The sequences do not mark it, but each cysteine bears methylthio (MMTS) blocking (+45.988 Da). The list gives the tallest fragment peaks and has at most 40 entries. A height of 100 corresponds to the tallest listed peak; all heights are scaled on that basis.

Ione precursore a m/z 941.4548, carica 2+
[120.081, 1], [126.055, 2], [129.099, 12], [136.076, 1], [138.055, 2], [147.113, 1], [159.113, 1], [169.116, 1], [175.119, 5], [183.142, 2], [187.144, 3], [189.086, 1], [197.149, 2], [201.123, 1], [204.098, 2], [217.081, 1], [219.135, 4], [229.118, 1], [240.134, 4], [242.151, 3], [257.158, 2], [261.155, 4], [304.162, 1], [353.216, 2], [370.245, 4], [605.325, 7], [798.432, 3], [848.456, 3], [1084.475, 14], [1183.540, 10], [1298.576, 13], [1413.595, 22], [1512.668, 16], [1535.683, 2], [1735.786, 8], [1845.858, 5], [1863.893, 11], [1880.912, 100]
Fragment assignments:
* 175.119 = y1
* 240.134 = b2-NH3
* 257.158 = b2
* 353.216 = b3-NH3
* 370.245 = b3
* 605.325 = y5
* 798.432 = b7
* 848.456 = y7
* 1084.475 = y9
* 1183.540 = y10
* 1298.576 = y11
* 1413.595 = y12
* 1512.668 = y13
* 1735.786 = y15-H2O
Putative peptide: KQLVDDVCSKDETLSR
Probability correct: 0.99
Other candidates: nothing close
Elemental formula: C76H132N22O29S2 | Calculated mass: 1880.8972 Da | Bond coverage: 9 of 15 | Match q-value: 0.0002 | Residues whose order the peaks leave open: K1-Q2, C8-S9, K10-D11, E12-S15

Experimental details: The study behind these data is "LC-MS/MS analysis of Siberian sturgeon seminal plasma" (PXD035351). The sample was prepared from Acipenser baerii. Seminal plasma by double centrifugation, 3 kDa concentration; TCEP reduction, MMTS alkylation, trypsin digestion, HLB desalting; Evosep One with C18 column, Orbitrap Exploris 480 DDA HCD, four MS1 ranges (350-600, 600-800, 800-1400, 350-1400 m/z). Proteins were cut into peptides with trypsin. Instrument used: Orbitrap Exploris 480.